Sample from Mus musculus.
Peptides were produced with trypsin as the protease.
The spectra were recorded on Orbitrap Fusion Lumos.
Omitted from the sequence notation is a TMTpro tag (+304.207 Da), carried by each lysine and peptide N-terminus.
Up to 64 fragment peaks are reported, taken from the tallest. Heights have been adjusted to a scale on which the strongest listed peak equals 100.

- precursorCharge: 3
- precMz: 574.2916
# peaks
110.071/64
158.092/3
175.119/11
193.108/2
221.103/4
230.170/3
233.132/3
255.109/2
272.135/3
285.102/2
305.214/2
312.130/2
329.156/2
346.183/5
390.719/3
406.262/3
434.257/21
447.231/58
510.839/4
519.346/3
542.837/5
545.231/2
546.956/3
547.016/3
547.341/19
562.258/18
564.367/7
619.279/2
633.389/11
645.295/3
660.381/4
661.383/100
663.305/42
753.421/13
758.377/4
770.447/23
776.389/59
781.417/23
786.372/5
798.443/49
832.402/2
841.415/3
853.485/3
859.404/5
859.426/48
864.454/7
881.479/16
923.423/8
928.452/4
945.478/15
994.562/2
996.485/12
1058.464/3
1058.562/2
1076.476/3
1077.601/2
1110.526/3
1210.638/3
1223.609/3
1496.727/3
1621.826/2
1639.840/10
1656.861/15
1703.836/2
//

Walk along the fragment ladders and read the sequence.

Taking the precursor at m/z 574.2916 with its charge of 3+, we get a neutral mass of 1719.853 Da.

y ions: C-terminus first, starting mass water plus a proton (19.018):
y1 175.119: +156.101 = R
y3 346.183: +171.064 = a gap that fits G + N (order open)
y4 447.231: +101.048 = T
y5 562.258: +115.027 = D
y6 663.305: +101.047 = T
y7 776.389: +113.084 = L/I
y8 923.423: +147.034 = M(+15.99)
Taking the last y ion from MH+ leaves 797.44 = a gap, left open

b series, N-terminal residue first, counted from a proton (1.007):
b1 434.257: +433.250 = E with the terminal +304.21
b2 547.341: +113.084 = L/I
b3 661.383: +114.042 = N
b4 798.443: +137.060 = H
b5 945.478: +147.035 = M(+15.99)
b6 1058.562: +113.084 = L/I

Putting the steps together: ELNHM[Oxidation]LTDT<171.064>R. This is not a full sequence. Any L could be I.

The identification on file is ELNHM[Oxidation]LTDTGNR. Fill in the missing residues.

GN accounts for the 171.064 gap (calc. 171.064).
The peptide's calculated mass is 1719.853 Da.

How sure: 99%
Explained peaks:
* 175.119 = y1
* 346.183 = y3
* 447.231 = y4
* 562.258 = y5
* 663.305 = y6
* 776.389 = y7
* 923.423 = y8
* 434.257 = b1
* 547.341 = b2
* 661.383 = b3
* 798.443 = b4
* 945.478 = b5
* 1058.562 = b6
* 158.092 = y1-NH3
* 272.135 = y2-NH3
* 329.156 = y3-NH3
* 545.231 = y5-NH3
* 645.295 = y6-H2O
* 758.377 = y7-H2O
* 859.426 = y8-CH4SO
* 996.485 = y9-CH4SO
* 1110.526 = y10-CH4SO
* 1223.609 = y11-CH4SO
* 781.417 = b4-NH3
* 390.719 = b4-H2O++
* 881.479 = b5-CH4SO
* 928.452 = b5-NH3
* 994.562 = b6-CH4SO
* 1210.638 = b8-CH4SO
* 406.262 = a1
* 519.346 = a2
* 633.389 = a3
* 770.447 = a4
* 285.102 = HM[Oxidation] internal
* 110.071 = Imm-H
* 305.214 = intact tag